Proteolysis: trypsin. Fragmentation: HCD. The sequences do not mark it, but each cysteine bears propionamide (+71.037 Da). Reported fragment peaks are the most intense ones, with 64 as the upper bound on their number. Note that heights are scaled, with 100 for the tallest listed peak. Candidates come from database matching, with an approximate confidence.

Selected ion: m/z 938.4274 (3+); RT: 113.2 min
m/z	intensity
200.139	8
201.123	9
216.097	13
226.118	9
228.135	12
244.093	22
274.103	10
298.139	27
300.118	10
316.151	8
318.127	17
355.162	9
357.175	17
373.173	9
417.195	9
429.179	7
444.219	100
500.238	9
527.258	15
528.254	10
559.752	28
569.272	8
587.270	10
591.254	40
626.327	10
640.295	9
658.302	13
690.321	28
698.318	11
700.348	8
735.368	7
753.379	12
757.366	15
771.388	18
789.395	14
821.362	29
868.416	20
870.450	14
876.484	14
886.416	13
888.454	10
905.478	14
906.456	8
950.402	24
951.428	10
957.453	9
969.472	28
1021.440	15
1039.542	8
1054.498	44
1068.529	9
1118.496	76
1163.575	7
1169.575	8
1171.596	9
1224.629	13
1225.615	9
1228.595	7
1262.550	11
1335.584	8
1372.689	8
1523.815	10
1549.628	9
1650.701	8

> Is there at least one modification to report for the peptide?
Yes. Mods: oxidation on M23.

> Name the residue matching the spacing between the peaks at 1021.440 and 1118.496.
The residue matching the gap of 97.056 is proline (P), residue mass 97.053.

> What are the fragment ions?
444.219 is y4, 591.254 is y5 +M(ox), 690.321 is y6 +V, 821.362 is y7 +M, 950.402 is y8 +E, 1021.440 is y9 +A, 1118.496 is y10 +P, 559.752 is y10++, 1262.550 is y12 +GS, 1549.628 is y15 +GDD, 318.127 is b3 +TTD, 417.195 is b4 +V, 789.395 is b8, 888.454 is b9 +V, 1163.575 is b11 +QF, 527.258 is y5-CH4SO, 626.327 is y6-CH4SO, 757.366 is y7-CH4SO, 1054.498 is y10-CH4SO, 300.118 is b3-H2O, 500.238 is b5-H2O, 658.302 is b7-H2O, 771.388 is b8-H2O, 870.450 is b9-H2O, 200.139 is VQ-CO internal, 201.123 is VT internal, 228.135 is VQ internal, 274.103 is TGD internal, 298.139 is PAE internal, 316.151 is TDV internal, 373.173 is DVTG internal, 429.179 is PAEM internal

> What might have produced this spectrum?
TTDVTGTIVQFTGDDGSPAEMVM(ox)PGDR
Confidence in the match: very strong
Alternatives: none

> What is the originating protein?
Elongation factor Tu (tufA, G9FI86, Phaeocystis antarctica), residues 345 to 371 (shared; other genes: 1).

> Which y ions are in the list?
y4, y5, y6, y7, y8, y9, y10, y12 and y15.